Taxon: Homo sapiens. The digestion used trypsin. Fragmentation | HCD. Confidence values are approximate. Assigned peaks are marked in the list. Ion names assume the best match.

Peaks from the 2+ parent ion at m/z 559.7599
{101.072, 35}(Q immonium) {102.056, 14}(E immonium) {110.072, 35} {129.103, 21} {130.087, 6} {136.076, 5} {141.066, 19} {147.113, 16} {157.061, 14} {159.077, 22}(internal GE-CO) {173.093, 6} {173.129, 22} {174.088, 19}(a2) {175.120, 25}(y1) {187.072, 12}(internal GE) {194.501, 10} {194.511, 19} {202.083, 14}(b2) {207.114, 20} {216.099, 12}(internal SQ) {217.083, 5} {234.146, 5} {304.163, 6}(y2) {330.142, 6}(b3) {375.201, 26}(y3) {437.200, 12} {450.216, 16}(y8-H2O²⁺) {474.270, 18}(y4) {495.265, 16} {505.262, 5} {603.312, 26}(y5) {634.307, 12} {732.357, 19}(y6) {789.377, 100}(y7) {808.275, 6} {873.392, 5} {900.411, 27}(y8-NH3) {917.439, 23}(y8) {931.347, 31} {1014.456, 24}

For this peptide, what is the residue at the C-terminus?
Arginine (R).

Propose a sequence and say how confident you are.
NSQGEEVAQ[Deamidated]R (prob. 99%)

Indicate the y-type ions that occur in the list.
y1, y2, y3, y4, y5, y6, y7 and y8.